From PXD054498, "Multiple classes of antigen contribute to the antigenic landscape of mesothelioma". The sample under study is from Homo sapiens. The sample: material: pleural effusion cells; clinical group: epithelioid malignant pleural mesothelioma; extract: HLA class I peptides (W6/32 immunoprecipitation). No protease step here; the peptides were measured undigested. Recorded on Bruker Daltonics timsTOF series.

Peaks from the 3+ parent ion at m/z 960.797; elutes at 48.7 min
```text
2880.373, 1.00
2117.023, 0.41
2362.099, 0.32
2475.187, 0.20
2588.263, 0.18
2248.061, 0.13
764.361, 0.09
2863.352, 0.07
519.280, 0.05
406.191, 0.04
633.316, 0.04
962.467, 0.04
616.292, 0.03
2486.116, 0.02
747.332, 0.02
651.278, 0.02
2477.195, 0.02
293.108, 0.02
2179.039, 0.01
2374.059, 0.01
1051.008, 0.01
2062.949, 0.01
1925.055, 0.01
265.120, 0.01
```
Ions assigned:
  265.120 a2
  293.108 b2
  406.191 b3
  519.280 b4
  616.292 b5-NH3
  633.316 b5
  747.332 b6-NH3
  764.361 b6
  2062.949 b17
  2117.023 y18
  2248.061 y19
  2362.099 y20
  2475.187 y21
  2588.263 y22
  2880.373 parent
Candidate: YEILNMPNLNEEQRNGFIQSLKDD
Confidence: 0.90
Runners-up: nothing close
Mods: none
Chemical formula: C124H194N34O43S
Calculated mass: 2879.3760 Da
Backbone bonds with an ion: 6 of 23
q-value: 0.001
Order taken from the database: Y1-E2, P7-F17, I18-D24